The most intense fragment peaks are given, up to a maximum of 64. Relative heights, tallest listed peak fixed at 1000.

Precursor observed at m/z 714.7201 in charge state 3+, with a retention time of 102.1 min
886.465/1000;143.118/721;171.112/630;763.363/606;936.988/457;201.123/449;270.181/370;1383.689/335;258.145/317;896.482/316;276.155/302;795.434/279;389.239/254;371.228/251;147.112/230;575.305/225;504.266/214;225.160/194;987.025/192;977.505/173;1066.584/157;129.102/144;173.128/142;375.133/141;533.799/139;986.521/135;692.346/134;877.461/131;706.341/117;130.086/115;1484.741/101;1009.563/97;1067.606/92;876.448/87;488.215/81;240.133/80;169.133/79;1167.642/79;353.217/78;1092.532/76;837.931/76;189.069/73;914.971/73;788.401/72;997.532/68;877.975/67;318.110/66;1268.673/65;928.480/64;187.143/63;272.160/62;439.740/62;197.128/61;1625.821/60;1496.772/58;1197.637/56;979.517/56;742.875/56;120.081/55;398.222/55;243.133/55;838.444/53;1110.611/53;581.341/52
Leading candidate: GLVTPVLRDVDTLGMADIEK
Certainty: 99%
Formula: C93H160N24O31S; Error: -0.8 ppm; Backbone bonds with an ion: 14 of 19; Neutral mass: 2141.138 Da; Order taken from the database: G1-L2, L7-V10, D11-T12
Annotated peaks:
886.465/1000 [y16^2];143.118/721 [a2];171.112/630 [b2];763.363/606 [y7];936.988/457 [y17^2];201.123/449 [internal VT];270.181/370 [b3];1383.689/335 [?];258.145/317 [y2-H2O];896.482/316 [?];276.155/302 [y2];795.434/279 [?];389.239/254 [y3];371.228/251 [b4];147.112/230 [y1];575.305/225 [y5];504.266/214 [y4];225.160/194 [?];987.025/192 [y18^2+i];977.505/173 [?];1066.584/157 [?];129.102/144 [y1-H2O];173.128/142 [internal VT-CO];375.133/141 [internal GMAD];533.799/139 [?];986.521/135 [y18^2];692.346/134 [?];877.461/131 [b17^2];706.341/117 [y6];130.086/115 [y1-NH3];1484.741/101 [?];1009.563/97 [?];1067.606/92 [?];876.448/87 [y8];488.215/81 [?];240.133/80 [?];169.133/79 [internal PV-CO];1167.642/79 [?];353.217/78 [b4-H2O];1092.532/76 [y10];837.931/76 [y15^2];189.069/73 [internal GM];914.971/73 [?];788.401/72 [y14^2];997.532/68 [?];877.975/67 [?];318.110/66 [internal MAD];1268.673/65 [?];928.480/64 [y17-NH3^2];187.143/63 [?];272.160/62 [internal TLG];439.740/62 [?];197.128/61 [internal PV];1625.821/60 [?];1496.772/58 [?];1197.637/56 [?];979.517/56 [?];742.875/56 [?];120.081/55 [?];398.222/55 [?];243.133/55 [internal IE];838.444/53 [?];1110.611/53 [?];581.341/52 [internal PVLRD]

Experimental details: Cleavage enzyme: trypsin. The fragmentation method was HCD, and the measurements were made on Q Exactive.